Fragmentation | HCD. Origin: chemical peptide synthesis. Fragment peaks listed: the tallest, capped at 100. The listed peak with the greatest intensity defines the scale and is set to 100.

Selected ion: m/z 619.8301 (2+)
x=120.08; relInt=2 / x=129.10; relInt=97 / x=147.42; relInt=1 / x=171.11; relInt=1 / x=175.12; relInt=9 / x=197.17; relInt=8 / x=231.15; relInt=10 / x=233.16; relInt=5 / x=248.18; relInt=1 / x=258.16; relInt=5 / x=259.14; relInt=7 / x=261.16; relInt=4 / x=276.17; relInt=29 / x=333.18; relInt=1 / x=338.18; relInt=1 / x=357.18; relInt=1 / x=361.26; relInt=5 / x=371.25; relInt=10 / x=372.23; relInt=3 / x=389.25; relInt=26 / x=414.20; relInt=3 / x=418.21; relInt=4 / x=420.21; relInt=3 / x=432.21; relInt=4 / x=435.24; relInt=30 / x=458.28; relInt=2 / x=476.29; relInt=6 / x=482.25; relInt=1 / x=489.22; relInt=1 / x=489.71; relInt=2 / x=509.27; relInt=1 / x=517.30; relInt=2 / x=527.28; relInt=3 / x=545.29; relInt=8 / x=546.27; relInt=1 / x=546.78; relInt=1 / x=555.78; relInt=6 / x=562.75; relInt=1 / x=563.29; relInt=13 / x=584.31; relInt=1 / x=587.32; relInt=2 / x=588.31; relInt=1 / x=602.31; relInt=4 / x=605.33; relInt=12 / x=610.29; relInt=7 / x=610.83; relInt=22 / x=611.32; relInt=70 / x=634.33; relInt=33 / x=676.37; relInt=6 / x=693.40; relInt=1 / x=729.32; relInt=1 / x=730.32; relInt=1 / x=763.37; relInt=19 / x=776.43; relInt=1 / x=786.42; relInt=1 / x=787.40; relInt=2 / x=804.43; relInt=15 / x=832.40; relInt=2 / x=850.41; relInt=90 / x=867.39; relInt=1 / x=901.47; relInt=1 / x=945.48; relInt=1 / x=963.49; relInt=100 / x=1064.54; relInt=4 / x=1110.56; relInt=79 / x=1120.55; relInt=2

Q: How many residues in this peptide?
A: 10 amino acid residues.

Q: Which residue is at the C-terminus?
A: The residue is arginine (R).

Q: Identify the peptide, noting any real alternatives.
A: KFISEAQPYR 0.99

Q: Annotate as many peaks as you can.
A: 120.08 -> F immonium, 175.12 -> y1, 233.16 -> int. FI-CO, 248.18 -> a2, 258.16 -> b2-H2O, 259.14 -> b2-NH3, 261.16 -> int. FI, 276.17 -> b2, 338.18 -> y2, 361.26 -> a3, 371.25 -> b3-H2O, 372.23 -> b3-NH3, 389.25 -> b3, 418.21 -> y3-NH3, 435.24 -> y3, 458.28 -> b4-H2O, 476.29 -> b4, 482.25 -> y8++, 546.27 -> y4-NH3, 546.78 -> y9-H2O++, 555.78 -> y9++, 563.29 -> y4, 587.32 -> b5-H2O, 588.31 -> b5-NH3, 605.33 -> b5, 610.83 -> precursor-H2O++, 611.32 -> precursor-NH3++, 634.33 -> y5, 676.37 -> b6, 763.37 -> y6, 776.43 -> a7, 786.42 -> b7-H2O, 787.40 -> b7-NH3, 804.43 -> b7, 832.40 -> y7-H2O, 850.41 -> y7, 945.48 -> y8-H2O, 963.49 -> y8, 1064.54 -> b9, 1110.56 -> y9

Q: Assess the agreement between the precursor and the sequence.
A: Since the calculated m/z is 619.8300, the error works out to +0.1 ppm.

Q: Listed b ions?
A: b2, b3, b4, b5, b6, b7 and b9.

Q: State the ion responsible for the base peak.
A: The peak at m/z 963.49 belongs to y8, i.e. the last 8 residues (ISEAQPYR), charge 1+.

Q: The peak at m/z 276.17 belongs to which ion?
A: Ion b2 is the peak at m/z 276.17: the first 2 residues (KF), charge 1+.